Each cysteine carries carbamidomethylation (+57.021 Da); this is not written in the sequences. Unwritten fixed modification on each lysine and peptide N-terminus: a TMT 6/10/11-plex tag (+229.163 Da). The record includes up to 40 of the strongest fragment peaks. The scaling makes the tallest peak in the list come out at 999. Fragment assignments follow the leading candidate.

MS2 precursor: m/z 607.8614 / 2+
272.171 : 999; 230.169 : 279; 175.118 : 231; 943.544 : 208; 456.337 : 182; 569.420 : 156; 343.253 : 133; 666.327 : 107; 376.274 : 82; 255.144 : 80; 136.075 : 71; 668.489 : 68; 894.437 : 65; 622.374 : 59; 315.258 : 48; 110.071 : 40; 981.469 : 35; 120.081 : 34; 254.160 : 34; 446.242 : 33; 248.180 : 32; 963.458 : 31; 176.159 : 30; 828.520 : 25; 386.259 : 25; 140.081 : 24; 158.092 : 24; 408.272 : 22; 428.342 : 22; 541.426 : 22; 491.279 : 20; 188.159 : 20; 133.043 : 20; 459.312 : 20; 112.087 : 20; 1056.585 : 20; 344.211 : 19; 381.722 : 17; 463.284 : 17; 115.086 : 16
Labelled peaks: 175.118 (y1 +R); 272.171 (y2 +P); 343.253 (b1 +L); 456.337 (b2 +L); 569.420 (b3 +I); 668.489 (b4 +V); 828.520 (b5 +C); 943.544 (b6 +D); 158.092 (y1-NH3); 254.160 (y2-H2O); 255.144 (y2-NH3); 315.258 (a1); 428.342 (a2); 541.426 (a3); 112.087 (imm R-NH3); 133.043 (imm C(cam)); 230.169 (tag ion)
Possible sequences:
  LLIVCDPR: high, 99%
Modified residues: only the fixed ones | Error: +2.2 ppm | Intensity explained: 75% | Cleavages seen: 7 of 7 | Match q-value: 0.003 | From protein: Small ribosomal subunit protein uS2 (v1g198553, A7RKS5) | Organism: Nematostella vectensis | Neutral mass: 1213.708 Da

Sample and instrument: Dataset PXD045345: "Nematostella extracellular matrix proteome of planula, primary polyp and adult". The sample derives from Nematostella vectensis. Proteolysis was carried out with trypsin. Mass spectrometer: Q Exactive.